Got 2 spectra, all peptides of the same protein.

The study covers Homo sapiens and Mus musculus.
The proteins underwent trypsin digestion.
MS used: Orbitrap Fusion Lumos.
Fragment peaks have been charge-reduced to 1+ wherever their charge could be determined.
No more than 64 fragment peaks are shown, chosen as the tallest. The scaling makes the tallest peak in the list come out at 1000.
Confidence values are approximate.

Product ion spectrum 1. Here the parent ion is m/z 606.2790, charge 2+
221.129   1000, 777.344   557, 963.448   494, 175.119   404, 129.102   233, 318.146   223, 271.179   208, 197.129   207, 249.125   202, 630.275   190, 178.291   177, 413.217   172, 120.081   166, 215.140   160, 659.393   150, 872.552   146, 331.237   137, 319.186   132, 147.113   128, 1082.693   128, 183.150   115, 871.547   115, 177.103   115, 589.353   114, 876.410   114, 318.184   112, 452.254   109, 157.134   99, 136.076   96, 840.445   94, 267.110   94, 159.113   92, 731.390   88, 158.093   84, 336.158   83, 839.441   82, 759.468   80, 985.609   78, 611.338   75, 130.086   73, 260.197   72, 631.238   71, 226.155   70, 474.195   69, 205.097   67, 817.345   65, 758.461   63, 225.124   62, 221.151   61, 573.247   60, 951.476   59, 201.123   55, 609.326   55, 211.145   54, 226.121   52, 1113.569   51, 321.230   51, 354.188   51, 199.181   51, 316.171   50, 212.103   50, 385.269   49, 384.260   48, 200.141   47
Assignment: TFSVFGC(+57.02)HEK
Match probability: 99%
What each peak is:
147.113,y(1)
413.217,y(3)
573.247,y(4)
630.275,y(5)
777.344,y(6)
876.410,y(7)
963.448,y(8)
249.125,b(2)
336.158,b(3)
129.102,y(1)-H2O
130.086,y(1)-NH3
318.146,b(3)-H2O
221.129,a(2)
177.103,internal FG-CO
205.097,internal FG
267.110,internal HE
120.081,imm. F

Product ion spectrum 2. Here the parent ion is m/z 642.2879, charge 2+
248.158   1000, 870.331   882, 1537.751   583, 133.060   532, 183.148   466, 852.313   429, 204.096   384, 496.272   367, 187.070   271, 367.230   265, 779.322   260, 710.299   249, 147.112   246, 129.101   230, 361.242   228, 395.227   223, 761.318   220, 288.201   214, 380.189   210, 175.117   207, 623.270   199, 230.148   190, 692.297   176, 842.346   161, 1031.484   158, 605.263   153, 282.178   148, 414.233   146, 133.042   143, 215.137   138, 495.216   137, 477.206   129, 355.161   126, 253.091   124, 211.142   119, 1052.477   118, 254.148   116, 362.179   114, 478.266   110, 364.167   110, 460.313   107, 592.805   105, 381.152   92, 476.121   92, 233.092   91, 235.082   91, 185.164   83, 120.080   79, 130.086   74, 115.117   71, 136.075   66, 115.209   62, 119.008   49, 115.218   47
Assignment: EIHDQSC(+57.02)PLAN
Match probability: 99%
What each peak is:
133.060,y(1)
204.096,y(2)
414.233,y(4)
380.189,b(3)
495.216,b(4)
623.270,b(5)
710.299,b(6)
870.331,b(7)
187.070,y(2)-NH3
362.179,b(3)-H2O
477.206,b(4)-H2O
605.263,b(5)-H2O
692.297,b(6)-H2O
852.313,b(7)-H2O
215.137,a(2)
282.178,internal PLA
133.042,imm. C(cam)

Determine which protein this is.
TNF receptor-associated factor 6 (Traf6, P70196, Mus musculus).

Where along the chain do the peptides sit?
EIHDQSCPLAN (202-212), TFSVFGCHEK (243-252).

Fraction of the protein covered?
4% of the sequence (21 out of 530 residues).